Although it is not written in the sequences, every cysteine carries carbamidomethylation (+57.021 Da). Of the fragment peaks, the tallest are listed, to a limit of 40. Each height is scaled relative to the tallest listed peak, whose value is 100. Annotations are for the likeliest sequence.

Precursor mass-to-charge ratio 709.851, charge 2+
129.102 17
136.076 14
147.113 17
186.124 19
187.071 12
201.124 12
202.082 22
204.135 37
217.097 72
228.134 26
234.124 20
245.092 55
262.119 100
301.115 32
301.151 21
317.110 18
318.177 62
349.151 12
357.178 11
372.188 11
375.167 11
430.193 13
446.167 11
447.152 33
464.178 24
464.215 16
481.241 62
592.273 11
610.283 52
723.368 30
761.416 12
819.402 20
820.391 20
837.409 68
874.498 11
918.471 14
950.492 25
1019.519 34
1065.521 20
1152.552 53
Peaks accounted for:
147.113 y1
819.402 y8
918.471 y9
1019.519 y10
187.071 b2
301.115 b3
129.102 y1-18
Candidate sequences: {"GENVTVDGINAAMK": "90%"}
Chemical formula: C58H99N17O22S
Calculated mass: 1417.6871 Da
Intensity explained: 13%
Residues whose order the peaks leave open: G1-E2, D7-M13

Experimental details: Enzymatic digestion was performed using trypsin. Instrument: Orbitrap Fusion; fragmentation: HCD.